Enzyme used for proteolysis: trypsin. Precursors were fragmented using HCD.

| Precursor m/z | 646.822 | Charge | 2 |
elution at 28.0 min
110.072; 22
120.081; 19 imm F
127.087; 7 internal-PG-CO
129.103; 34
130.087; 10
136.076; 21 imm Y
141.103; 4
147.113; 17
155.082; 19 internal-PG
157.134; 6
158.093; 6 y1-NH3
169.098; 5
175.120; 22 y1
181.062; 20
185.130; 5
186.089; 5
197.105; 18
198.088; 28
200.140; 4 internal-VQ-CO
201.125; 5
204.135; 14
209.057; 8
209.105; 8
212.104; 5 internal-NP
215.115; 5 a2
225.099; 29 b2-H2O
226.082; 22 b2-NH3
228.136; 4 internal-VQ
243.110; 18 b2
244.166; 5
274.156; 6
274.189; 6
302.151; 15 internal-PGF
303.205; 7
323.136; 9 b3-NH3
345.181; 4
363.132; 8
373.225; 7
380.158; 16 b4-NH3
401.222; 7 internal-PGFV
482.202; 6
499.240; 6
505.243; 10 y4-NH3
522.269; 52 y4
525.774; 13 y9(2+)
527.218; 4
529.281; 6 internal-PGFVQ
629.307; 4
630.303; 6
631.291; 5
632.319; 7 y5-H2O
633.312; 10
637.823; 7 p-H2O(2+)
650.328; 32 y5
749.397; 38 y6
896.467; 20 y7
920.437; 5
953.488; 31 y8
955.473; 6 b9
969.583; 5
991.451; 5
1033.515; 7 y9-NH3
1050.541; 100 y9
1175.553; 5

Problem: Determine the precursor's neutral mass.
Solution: The m/z less the proton mass (1.00728), all multiplied by 2, is 1291.629 Da.

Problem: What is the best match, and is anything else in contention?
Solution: QNPGFVQPSYR
Probability correct: 99%
Lower-ranked matches: none